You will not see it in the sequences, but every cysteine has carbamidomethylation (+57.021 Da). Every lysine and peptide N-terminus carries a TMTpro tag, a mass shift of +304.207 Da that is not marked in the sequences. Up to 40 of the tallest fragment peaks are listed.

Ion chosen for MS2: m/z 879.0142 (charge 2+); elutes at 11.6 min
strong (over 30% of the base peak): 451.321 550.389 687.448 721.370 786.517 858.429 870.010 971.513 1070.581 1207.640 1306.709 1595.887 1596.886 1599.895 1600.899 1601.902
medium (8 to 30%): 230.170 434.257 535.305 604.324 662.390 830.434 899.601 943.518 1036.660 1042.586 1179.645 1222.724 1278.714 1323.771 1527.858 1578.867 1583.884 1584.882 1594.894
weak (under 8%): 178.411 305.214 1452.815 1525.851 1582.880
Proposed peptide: ETGEHLVHVK
Match confidence: 99%
Modified residues: only the fixed ones
Chemical formula: C66[13C]14H131N17[15N]4O22
Theoretical neutral mass: 1756.0129 Da
Precursor error: +0.6 ppm
Protein: Filamin-A (FLNA, P21333)
Organism: Homo sapiens
Matched peaks:
* 451.321 = y1
* 550.389 = y2
* 687.448 = y3
* 786.517 = y4
* 899.601 = y5
* 1036.660 = y6
* 1222.724 = y8
* 1323.771 = y9
* 662.390 = y9++
* 434.257 = b1
* 535.305 = b2
* 721.370 = b4
* 858.429 = b5
* 971.513 = b6
* 1070.581 = b7
* 1207.640 = b8
* 604.324 = b8++
* 1306.709 = b9
* 830.434 = a5
* 943.518 = a6
* 1042.586 = a7
* 1179.645 = a8
* 1278.714 = a9
* 870.010 = precursor-H2O++
* 305.214 = tag ion

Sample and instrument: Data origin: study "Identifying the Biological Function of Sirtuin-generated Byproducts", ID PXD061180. The sample is from Homo sapiens. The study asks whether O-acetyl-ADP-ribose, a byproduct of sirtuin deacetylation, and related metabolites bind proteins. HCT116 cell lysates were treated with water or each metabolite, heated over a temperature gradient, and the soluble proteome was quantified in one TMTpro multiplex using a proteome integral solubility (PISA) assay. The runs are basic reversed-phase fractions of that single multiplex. The sample: strain: HCT116; material: cell lysate; extract: soluble fraction after 48-58 °C heat gradient; multiplexed treatments: water control, O-acetyl-ADP-ribose, ADP-ribose, nicotinamide, NAD, AMP (1 mM each). Enzymatic digestion was performed using trypsin. Instrument and fragmentation method: Orbitrap Fusion Lumos, HCD.